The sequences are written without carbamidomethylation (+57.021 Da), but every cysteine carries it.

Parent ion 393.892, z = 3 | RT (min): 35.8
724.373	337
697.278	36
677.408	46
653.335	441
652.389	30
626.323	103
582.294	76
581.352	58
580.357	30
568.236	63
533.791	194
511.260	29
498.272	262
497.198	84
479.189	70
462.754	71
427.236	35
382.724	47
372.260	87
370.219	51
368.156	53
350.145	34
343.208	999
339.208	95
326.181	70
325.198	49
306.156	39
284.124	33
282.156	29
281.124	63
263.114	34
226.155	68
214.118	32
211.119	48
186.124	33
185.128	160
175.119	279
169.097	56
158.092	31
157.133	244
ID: LAAAARPADPAR [0.99]
Elemental formula: C50H86N18O15 | Theoretical neutral mass: 1178.6520 Da | Explained intensity: 59% | Protein: ADP-ribose pyrophosphatase (trgB, Q5LS50) | Position in protein: 163-174
Assignments: 343.21: y3; 175.12: y1; 498.27: y10(2+); 157.13: a2; 533.79: y11(2+); 185.13: b2; 626.32: y6; 462.75: y9(2+); 326.18: y3-NH3; 169.10: internal PA; 370.22: internal AAAR; 325.20: y3-H2O; 427.24: y8(2+); 284.12: internal PAD; 214.12: internal AAA; 158.09: y1-NH3; 511.26: y5-H2O

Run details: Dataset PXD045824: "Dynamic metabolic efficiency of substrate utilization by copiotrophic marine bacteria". The study's record names Alteromonas macleodii and Ruegeria pomeroyi DSS-3. Sample details: strain: DSS-3; material: cells; medium: glucose + acetate. The digestion used trypsin. Tandem mass spectra were obtained on Orbitrap Fusion.